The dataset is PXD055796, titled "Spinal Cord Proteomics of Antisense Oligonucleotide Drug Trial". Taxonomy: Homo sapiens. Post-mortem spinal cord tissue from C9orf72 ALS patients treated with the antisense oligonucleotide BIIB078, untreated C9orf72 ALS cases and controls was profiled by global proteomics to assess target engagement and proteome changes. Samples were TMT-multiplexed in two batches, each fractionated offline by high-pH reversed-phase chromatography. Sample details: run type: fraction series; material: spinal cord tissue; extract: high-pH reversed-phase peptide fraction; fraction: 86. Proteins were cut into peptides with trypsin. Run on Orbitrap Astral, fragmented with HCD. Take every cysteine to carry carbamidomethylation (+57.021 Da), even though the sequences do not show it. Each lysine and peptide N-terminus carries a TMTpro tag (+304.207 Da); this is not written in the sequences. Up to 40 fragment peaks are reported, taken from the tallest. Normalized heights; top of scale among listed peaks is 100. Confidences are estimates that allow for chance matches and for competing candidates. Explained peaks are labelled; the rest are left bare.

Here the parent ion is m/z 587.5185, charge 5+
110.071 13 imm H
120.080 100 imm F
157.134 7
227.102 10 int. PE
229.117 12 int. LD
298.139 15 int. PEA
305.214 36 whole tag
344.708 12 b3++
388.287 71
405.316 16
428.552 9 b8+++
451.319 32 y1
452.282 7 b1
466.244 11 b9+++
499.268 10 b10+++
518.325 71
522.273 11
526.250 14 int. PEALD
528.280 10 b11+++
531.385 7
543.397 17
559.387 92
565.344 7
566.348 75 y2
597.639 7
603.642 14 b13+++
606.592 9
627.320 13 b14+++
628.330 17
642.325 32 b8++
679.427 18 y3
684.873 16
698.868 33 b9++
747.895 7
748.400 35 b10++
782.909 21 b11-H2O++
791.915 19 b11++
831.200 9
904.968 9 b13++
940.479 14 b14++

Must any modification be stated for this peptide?
No, none to report.

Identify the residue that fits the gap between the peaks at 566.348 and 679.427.
The two peaks differ by 113.079; this matches leucine or isoleucine (L/I), residue mass 113.084.

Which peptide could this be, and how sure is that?
#1 FVHSENQHLVSPEALDFLDK | 0.99